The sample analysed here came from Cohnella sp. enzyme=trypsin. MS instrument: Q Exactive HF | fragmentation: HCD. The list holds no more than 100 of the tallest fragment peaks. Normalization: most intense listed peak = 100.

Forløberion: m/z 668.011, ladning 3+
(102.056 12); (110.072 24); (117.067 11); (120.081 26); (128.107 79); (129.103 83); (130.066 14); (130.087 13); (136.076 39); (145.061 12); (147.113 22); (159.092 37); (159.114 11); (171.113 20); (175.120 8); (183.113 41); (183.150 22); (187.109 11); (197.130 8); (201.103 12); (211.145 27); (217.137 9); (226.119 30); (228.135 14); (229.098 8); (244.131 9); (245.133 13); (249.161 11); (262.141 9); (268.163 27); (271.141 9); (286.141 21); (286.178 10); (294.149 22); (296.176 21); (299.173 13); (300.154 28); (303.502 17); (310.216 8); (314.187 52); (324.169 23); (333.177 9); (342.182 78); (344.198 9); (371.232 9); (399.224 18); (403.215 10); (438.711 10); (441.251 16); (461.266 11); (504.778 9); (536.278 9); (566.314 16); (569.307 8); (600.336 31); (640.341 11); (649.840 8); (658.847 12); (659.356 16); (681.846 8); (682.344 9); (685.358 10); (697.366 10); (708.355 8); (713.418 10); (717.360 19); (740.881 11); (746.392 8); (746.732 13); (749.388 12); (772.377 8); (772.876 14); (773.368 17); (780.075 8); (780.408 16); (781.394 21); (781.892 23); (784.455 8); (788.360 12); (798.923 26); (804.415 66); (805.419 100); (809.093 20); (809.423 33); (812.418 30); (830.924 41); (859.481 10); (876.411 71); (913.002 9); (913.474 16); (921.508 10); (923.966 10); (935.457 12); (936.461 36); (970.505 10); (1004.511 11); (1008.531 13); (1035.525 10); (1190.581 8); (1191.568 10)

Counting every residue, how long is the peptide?
Its length is 17 residues.

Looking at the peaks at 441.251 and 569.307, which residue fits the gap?
The distance between the peaks is 128.056, which fits the residue mass of glutamine (Q), 128.059.

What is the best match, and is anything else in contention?
[Acetyl]-IWVQAATWKPGADIEM[Oxidation]K
Posterior probability: 85%

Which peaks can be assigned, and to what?
147.113 (y1), 294.149 (y2), 536.278 (y4), 876.411 (y8), 438.711 (y8^2), 1004.511 (y9), 1190.581 (y10), 681.846 (y12^2), 717.360 (y13^2), 781.394 (y14^2), 830.924 (y15^2), 923.966 (y16^2), 342.182 (b2), 441.251 (b3), 569.307 (b4), 640.341 (b5), 129.103 (y1-H2O), 130.087 (y1-NH3), 812.418 (y8-CH4SO), 649.840 (y12-CH4SO^2), 685.358 (y13-CH4SO^2), 708.355 (y13-H2O^2), 749.388 (y14-CH4SO^2), 772.377 (y14-H2O^2), 772.876 (y14-NH3^2), 798.923 (y15-CH4SO^2), 324.169 (b2-H2O), 781.892 (b14-NH3^2), 128.107 (a1), 314.187 (a2), 226.119 (internal-PGA), 244.131 (internal-AAT), 271.141 (internal-QAA), 299.173 (internal-VQA), 300.154 (internal-ADI), 102.056 (imm E), 159.092 (imm W), 682.344 (y12^2+i)

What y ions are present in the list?
y1, y2, y4, y8, y9, y10, y12, y13, y14, y15 and y16.

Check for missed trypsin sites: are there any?
Missed cleavages: none.

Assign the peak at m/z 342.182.
The ion b2 accounts for m/z 342.182: the first 2 residues (IW), charge 1+.

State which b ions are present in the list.
b2, b3, b4 and b5.